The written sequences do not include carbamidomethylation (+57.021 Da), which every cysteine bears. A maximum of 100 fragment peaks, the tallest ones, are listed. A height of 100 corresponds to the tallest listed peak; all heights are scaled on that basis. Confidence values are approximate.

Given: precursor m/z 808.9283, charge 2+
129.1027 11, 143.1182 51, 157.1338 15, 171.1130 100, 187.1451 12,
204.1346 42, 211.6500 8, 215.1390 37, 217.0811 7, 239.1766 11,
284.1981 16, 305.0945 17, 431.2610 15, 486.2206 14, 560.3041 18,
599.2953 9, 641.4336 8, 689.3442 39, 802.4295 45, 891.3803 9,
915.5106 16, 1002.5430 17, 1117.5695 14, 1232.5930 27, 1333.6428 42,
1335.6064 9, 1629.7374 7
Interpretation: VALTDN[Deamidated]SIIEENLGK
ID confidence: 99%
Explained intensity: 85% | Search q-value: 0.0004 | Protein match: 60S ribosomal protein L7 (SMACR_02108, A0A8S8ZG88) | Residues: 166-180 | Protein's organism: Sordaria macrospora | Stretches of unproven order: V1-A2, N12-L13, G14-K15
Labelled peaks:
ion	m/z
y1-H2O	129.1027
a2	143.1182
b2	171.1130
internal LT-CO	187.1451
y2	204.1346
internal LT	215.1390
internal TD	217.0811
b3	284.1981
y4	431.2610
internal IEEN	486.2206
y5	560.3041
y6	689.3442
y7	802.4295
y8	915.5106
y9	1002.5430
y10	1117.5695
y11	1232.5930
y12	1333.6428

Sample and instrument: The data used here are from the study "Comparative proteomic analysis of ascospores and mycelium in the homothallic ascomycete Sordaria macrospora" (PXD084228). The sample comes from Sordaria macrospora. Experimental condition: genotype: wild type; medium: SWG medium. Proteolysis was carried out with trypsin. Spectra were recorded on Q Exactive HF using HCD fragmentation.